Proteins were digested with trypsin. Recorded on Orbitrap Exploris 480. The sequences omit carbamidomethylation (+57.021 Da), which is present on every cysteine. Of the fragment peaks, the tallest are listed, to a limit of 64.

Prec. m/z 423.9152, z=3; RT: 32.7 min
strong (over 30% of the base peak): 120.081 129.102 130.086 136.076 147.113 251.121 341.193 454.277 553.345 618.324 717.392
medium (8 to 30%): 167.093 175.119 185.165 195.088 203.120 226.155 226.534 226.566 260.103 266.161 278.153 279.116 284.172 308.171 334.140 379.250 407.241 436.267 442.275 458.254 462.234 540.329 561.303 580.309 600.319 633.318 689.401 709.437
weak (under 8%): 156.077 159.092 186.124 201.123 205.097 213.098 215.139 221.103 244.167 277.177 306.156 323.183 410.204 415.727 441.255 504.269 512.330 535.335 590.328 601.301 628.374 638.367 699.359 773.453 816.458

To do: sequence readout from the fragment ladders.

Precursor m/z 423.9152 at 3+ works out to 1268.724 Da neutral mass.

The y ions, taken from the C-terminus, build up from water plus a proton (19.018):
y1 147.113: +128.095 = K
y2 284.172: +137.059 = H
y3 341.193: +57.021 = G
y4 454.277: +113.084 = L/I
y5 553.345: +99.068 = V
y(n) 709.437: +156.092 = a gap that may be R, or G + V (this step gives no order)
Subtract the last y ion from the whole peptide (MH+): 560.29 = a gap (residues unknown)

b ladder, starting at 1.007 for a proton, read from the N-terminus:
b(n) 462.234: +461.227 = a gap (residues unknown)
b(n) 561.303: +99.069 = V
b(n) 618.324: +57.021 = G
b(n) 717.392: +99.068 = V
b(n) 816.458: +99.066 = V

These steps get as far as (461.227 Da)VGVVLGHK, leaving the gaps open. Each L may be isoleucine.

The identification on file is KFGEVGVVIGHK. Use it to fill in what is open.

KFGE accounts for the 461.227 gap (calc. 461.227).
Total: 1268.724 Da calculated, 1268.724 Da from the precursor.

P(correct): 99%
Marked peaks: 120.081 Imm-F, 129.102 y1-H2O, 130.086 y1-NH3, 147.113 y1, 167.093 internal-GH-CO, 195.088 internal-GH, 205.097 internal-FG, 266.161 y2-H2O, 277.177 y5++, 284.172 y2, 308.171 internal-IGH, 323.183 y3-H2O, 334.140 internal-FGE, 341.193 y3, 407.241 internal-VIGH, 436.267 y4-H2O, 454.277 y4, 462.234 b4, 553.345 y5, 561.303 b5, 590.328 a6, 600.319 b6-H2O, 601.301 b6-NH3, 618.324 b6, 689.401 a7, 709.437 y7, 717.392 b7, 816.458 b8